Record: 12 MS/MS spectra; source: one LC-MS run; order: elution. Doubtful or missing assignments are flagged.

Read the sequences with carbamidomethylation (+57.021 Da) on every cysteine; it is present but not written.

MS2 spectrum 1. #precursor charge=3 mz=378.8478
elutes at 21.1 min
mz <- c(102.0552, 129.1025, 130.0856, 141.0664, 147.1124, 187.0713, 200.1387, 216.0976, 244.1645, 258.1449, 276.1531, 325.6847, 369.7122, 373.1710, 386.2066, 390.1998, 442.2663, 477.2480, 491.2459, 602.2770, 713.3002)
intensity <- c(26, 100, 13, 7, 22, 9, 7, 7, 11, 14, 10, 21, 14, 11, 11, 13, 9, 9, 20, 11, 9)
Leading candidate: AKADEETNEK, probability 0.98
Molecular formula: C45H75N13O21; Precursor error: +1.3 ppm
Peak assignments:
y1 147.1124
y2 276.1531
y3 390.1998
y4 491.2459
b2 200.1387
b4 386.2066
b7 2+ 373.1710
y1-H2O 129.1025
y1-NH3 130.0856
y2-H2O 258.1449
y5-H2O 602.2770
immonium E 102.0552

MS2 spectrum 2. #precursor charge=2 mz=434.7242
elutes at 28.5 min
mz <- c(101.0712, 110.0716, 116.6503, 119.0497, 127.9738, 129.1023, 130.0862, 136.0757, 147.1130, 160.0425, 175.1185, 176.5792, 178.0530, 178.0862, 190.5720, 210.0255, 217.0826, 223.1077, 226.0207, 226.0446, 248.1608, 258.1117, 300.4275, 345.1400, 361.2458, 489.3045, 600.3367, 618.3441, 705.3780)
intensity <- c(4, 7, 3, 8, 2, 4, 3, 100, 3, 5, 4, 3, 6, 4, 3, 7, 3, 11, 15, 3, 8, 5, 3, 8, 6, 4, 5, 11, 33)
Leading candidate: YSEQLTK, probability 0.98
Molecular formula: C38H61N9O14; Precursor error: +0.1 ppm
Peak assignments:
y1 147.1130
y2 248.1608
y3 361.2458
y4 489.3045
y5 618.3441
y6 705.3780
y1-H2O 129.1023
y1-NH3 130.0862
y5-H2O 600.3367
a2 223.1077
int. SE 217.0826
int. SEQ 345.1400
immonium Q 101.0712
immonium Y 136.0757

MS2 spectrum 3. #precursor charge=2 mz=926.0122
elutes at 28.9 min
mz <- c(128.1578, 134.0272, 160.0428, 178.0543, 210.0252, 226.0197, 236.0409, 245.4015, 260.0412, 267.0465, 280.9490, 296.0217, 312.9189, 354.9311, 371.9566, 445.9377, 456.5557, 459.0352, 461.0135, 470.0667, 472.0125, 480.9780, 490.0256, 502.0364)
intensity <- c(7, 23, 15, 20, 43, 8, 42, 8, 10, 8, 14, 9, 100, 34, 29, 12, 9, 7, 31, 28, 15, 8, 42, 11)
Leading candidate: none found

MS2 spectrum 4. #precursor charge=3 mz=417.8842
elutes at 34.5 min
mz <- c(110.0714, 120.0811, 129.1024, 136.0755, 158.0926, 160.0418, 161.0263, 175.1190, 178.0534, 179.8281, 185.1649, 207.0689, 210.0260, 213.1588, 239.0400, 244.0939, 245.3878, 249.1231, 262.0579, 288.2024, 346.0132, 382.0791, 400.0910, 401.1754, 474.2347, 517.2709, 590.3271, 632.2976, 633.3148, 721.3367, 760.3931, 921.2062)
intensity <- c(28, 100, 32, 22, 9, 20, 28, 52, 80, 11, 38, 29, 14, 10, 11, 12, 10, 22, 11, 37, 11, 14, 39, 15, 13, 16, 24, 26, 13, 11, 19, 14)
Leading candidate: none found

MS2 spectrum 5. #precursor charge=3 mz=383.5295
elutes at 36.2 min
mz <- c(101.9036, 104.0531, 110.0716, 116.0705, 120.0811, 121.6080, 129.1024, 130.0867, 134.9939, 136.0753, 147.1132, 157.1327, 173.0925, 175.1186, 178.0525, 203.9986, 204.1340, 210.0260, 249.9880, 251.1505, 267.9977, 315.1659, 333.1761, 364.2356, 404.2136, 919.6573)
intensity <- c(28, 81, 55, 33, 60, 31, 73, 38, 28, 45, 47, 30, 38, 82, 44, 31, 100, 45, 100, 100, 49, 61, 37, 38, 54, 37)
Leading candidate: LHLYSMAEGK, probability 0.95
Molecular formula: C51H81N13O15S; Precursor error: -2.5 ppm
Peak assignments:
y1 147.1132
y2 204.1340
y3 333.1761
y4 404.2136
b2 251.1505
b3 364.2356
y1-H2O 129.1024
y1-NH3 130.0867
y3-H2O 315.1659
immonium M 104.0531
immonium H 110.0716
immonium Y 136.0753

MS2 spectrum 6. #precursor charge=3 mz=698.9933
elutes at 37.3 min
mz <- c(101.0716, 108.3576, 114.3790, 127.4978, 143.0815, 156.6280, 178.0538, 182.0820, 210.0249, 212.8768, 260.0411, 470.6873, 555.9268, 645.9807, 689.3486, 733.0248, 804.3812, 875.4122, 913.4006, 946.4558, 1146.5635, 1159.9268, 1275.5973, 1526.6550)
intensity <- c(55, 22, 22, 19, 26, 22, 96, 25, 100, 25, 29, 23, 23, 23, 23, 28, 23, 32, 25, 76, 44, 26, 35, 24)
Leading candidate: AAQDEAYAESLAADQEKER, probability 0.90
Molecular formula: C86H135N25O36; Precursor error: +3.8 ppm
Peak assignments:
y5 689.3486
y6 804.3812
y7 875.4122
y8 946.4558
y10 1146.5635
y11 1275.5973
b2 143.0815

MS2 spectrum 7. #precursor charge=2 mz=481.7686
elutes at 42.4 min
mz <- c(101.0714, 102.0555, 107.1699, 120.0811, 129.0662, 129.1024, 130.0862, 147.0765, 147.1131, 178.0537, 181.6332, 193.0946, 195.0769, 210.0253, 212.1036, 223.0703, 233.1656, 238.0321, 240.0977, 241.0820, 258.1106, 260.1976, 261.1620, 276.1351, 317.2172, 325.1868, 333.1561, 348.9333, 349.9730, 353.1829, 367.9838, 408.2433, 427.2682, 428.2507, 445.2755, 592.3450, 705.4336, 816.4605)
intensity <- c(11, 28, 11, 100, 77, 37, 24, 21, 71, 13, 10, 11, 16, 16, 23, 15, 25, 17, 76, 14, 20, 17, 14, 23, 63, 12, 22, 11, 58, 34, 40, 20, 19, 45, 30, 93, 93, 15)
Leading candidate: EQLFQGIK, probability 0.98
Molecular formula: C44H71N11O13; Precursor error: -0.7 ppm
Peak assignments:
y1 147.1131
y2 260.1976
y3 317.2172
y4 445.2755
y5 592.3450
y6 705.4336
b2 258.1106
y1-H2O 129.1024
y1-NH3 130.0862
y4-H2O 427.2682
y4-NH3 428.2507
y7-NH3 816.4605
b2-H2O 240.0977
b2-NH3 241.0820
b3-H2O 353.1829
a1 102.0555
int. LF-CO 233.1656
int. LF 261.1620
int. FQ 276.1351
int. FQG 333.1561
immonium Q 101.0714
immonium F 120.0811

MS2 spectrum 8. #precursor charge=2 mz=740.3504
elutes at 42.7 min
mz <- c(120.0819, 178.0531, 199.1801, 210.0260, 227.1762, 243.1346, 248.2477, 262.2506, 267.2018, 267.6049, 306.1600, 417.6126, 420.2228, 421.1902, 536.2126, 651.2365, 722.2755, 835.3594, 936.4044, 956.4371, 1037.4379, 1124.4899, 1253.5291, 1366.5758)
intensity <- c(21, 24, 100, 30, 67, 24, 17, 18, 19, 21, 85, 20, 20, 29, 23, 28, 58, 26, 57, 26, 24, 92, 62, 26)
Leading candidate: unidentified

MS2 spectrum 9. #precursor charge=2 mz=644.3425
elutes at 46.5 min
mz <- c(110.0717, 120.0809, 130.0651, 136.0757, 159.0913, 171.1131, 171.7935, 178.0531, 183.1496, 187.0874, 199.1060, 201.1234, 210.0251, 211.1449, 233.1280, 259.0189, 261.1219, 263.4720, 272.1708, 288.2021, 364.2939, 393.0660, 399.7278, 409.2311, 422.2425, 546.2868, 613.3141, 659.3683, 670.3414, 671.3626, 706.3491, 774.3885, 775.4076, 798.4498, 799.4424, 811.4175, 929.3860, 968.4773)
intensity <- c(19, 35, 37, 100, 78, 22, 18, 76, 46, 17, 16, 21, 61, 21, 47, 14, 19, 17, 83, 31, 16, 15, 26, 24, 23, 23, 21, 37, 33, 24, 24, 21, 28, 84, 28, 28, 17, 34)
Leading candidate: unassigned

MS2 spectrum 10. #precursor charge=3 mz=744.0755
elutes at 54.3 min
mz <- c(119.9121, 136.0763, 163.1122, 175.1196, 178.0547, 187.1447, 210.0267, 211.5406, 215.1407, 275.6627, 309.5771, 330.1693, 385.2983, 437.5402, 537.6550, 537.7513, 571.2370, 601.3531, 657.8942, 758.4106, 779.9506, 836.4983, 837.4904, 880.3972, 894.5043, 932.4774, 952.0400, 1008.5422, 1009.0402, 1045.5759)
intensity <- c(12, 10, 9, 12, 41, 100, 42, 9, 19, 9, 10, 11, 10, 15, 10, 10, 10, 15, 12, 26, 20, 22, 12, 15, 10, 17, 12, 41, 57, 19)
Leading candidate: unknown

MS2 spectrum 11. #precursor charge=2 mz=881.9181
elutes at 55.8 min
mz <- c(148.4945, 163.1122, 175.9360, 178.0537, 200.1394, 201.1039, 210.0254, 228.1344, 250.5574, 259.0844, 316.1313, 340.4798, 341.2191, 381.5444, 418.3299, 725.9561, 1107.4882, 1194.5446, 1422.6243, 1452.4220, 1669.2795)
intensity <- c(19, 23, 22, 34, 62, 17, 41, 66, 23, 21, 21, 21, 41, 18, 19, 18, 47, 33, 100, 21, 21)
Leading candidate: QVLHFCALGSDEMQK, probability 0.60
Peak assignments:
y12 1422.6243
b2 228.1344
b3 341.2191
a2 200.1394

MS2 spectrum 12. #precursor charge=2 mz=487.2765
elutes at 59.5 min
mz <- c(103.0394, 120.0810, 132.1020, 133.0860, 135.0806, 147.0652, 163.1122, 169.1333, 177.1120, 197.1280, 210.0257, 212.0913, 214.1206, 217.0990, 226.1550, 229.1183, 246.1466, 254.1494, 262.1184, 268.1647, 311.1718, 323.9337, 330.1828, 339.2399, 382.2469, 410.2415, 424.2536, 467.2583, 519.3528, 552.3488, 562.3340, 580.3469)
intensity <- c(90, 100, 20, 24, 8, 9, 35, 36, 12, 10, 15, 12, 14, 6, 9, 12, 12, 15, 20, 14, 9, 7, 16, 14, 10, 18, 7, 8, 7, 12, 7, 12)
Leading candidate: none found

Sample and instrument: Peptides were generated by digestion with trypsin. These are HCD spectra acquired on Q Exactive.